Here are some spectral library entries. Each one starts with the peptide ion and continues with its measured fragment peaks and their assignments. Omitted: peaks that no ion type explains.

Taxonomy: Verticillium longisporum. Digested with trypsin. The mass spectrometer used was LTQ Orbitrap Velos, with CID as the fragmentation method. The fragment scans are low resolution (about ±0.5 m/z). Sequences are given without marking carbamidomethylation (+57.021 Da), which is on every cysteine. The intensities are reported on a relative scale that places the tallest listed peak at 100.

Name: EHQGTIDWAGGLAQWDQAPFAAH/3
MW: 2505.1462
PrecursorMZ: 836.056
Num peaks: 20
542.32 83 y5
613.45 41 y6
734.79 33 y14++
817.06 48 b15-H2O++
825.99 23 b15++
856.44 48 y8
883.58 48 b16++
938.55 34 b17-H2O++
947.67 60 b17++
974.15 76 b18-H2O++
982.92 100 b18++
1031.73 15 b19++
1038.42 17 b9
1042.74 59 y9
1043.66 26 y9 isotope
1105.19 15 b20++
1152.61 23 b11
1176.14 19 b22++
1247.72 11 b12-H2O
1265.72 37 b12
Posterior probability: 99%

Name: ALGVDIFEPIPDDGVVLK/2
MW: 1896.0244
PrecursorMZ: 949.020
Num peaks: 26
515.48 8 y5
569.32 13 b6
698.57 10 b7-H2O
716.27 10 b7
717.30 4 b7 isotope
778.98 4 y14++
827.43 8 b8-H2O
842.52 48 y8
843.50 13 y8 isotope
845.23 31 b8
846.34 9 b8 isotope
1037.50 3 b10-H2O
1052.60 100 y10
1053.61 44 y10 isotope
1055.45 28 b10
1056.45 13 b10 isotope
1163.55 17 y11-H2O
1164.70 8 y11-H2O isotope
1181.62 23 y11
1182.76 7 y11 isotope
1328.64 48 y12
1329.74 13 y12 isotope
1441.74 8 y13
1442.76 4 y13 isotope
1556.72 11 y14
1638.91 4 y15-NH3
Posterior probability: 99%

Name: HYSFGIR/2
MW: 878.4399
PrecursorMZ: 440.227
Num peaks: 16
175.21 6 y1
273.36 17 a2
301.25 67 b2
345.32 3 y3
370.15 3 b3-H2O
431.48 100 precursor-H2O++
492.27 6 y4
561.51 6 y5-H2O
562.50 2 y5-H2O isotope
579.33 98 y5
580.36 17 y5 isotope
705.46 5 b6
706.56 2 b6 isotope
724.43 2 y6-H2O
742.46 58 y6
743.56 12 y6 isotope
Posterior probability: 99%